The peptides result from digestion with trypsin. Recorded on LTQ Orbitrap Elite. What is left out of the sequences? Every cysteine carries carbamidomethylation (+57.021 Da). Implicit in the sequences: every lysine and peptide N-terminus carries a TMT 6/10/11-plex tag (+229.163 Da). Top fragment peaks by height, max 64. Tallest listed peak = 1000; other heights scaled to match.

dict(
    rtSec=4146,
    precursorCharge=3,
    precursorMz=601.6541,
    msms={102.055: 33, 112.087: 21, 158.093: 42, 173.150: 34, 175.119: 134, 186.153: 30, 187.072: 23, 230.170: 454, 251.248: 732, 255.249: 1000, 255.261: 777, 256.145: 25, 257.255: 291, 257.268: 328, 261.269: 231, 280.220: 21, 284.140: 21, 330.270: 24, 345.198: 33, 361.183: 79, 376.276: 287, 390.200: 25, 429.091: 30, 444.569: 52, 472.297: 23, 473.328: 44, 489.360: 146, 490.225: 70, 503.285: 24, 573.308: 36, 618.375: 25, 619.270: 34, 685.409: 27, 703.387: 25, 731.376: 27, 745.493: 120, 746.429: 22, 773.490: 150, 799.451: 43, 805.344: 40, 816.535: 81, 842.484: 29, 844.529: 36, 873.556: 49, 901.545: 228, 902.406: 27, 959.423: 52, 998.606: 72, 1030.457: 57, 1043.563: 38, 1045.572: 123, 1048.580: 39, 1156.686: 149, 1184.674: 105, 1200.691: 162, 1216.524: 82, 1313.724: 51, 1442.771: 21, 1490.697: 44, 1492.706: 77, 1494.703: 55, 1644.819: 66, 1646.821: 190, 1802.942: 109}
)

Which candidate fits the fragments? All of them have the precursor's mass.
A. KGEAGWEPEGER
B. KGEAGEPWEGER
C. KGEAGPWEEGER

Candidate C, KGEAGPWEEGER.

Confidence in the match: 99%
Matched peaks:
  102.055 imm. E
  112.087 imm. R-NH3
  158.093 y1-NH3
  175.119 y1
  230.170 whole tag
  361.183 y3
  490.225 y4
  619.270 y5
  745.493 a3
  773.490 b3
  805.344 y6
  816.535 a4
  844.529 b4
  873.556 a5
  901.545 b5
  902.406 y7
  959.423 y8
  998.606 b6
  1030.457 y9
  1156.686 a7
  1184.674 b7
  1216.524 y11
  1313.724 b8
  1442.771 b9
  1802.942 precursor